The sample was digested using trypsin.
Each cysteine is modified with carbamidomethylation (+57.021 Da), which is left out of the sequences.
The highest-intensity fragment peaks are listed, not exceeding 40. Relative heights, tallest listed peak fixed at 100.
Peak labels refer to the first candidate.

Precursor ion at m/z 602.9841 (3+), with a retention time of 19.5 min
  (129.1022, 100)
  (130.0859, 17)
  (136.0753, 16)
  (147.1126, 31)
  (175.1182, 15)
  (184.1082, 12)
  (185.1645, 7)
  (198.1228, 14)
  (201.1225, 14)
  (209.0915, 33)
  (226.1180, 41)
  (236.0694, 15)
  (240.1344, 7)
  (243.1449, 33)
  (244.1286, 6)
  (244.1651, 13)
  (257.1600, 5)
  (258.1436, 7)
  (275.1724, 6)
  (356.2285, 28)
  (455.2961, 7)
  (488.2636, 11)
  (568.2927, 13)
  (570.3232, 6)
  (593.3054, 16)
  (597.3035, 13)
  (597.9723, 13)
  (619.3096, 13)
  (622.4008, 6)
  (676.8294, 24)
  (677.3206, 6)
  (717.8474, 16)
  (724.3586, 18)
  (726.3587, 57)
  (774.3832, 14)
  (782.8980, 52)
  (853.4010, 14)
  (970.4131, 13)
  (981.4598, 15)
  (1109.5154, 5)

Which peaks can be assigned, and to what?
y1 147.11
y2 275.17
y6 724.36
y7 853.40
y8 981.46
y9 1109.52
y10²⁺ 619.31
y11²⁺ 676.83
y12²⁺ 726.36
y13²⁺ 782.90
b2 243.14
b3 356.23
b4 455.30
b5 570.32
y1-H2O 129.10
y1-NH3 130.09
y2-H2O 257.16
y2-NH3 258.14
y12-NH3²⁺ 717.85
y13-NH3²⁺ 774.38
b2-NH3 226.12
precursor-NH3³⁺ 597.30
int DK 244.13

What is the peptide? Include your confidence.
NKIVDKQQESTNFQK (near certain, 99%)